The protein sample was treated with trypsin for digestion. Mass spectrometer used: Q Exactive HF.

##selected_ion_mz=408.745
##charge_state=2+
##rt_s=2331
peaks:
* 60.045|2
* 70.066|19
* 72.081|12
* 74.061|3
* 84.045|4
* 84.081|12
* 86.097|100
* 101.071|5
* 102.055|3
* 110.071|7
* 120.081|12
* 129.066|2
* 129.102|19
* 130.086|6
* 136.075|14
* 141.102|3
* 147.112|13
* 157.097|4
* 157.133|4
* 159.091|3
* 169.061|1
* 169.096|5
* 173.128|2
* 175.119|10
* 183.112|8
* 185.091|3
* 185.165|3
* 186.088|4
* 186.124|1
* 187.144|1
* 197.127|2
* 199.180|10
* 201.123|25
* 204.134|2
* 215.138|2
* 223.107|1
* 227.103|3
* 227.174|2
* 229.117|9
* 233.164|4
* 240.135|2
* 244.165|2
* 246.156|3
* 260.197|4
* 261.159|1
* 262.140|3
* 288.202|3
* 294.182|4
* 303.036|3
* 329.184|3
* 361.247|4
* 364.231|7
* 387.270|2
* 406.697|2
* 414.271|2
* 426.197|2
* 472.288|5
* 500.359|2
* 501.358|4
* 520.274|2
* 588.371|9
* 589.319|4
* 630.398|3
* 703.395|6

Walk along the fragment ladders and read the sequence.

In neutral form, the 2+ precursor at m/z 408.745 has a mass of 815.475 Da.

y series, reading in from the C-terminus, initial value water plus a proton (19.018):
y1 147.112: +128.094 = K
y2 260.197: +113.085 = L/I
y3 361.247: +101.050 = T
y ion 588.371: +227.124 = a gap, perhaps A + R, or L/I + N, or Q + V
y ion 703.395: +115.024 = D
From the end of the y ladder to the whole peptide (MH+): 113.09 = L/I

Putting the steps together: LD<gap 227.124>TLK. This is not a full sequence. I and L are not distinguished.

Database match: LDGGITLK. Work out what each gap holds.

Gap 227.124 -> GGI (227.127)
Peptide mass: 815.475 Da (calculated).

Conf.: near certain
Fragment ions:
* 74.061 = imm T
* 84.081 = imm K-NH3
* 86.097 = imm L/I
* 129.102 = y1-H2O
* 130.086 = y1-NH3
* 147.112 = y1
* 187.144 = internal IT-CO
* 197.127 = internal IT-H2O
* 201.123 = a2
* 215.138 = internal IT
* 229.117 = b2
* 260.197 = y2
* 329.184 = internal GGIT
* 361.247 = y3
* 588.371 = y6
* 703.395 = y7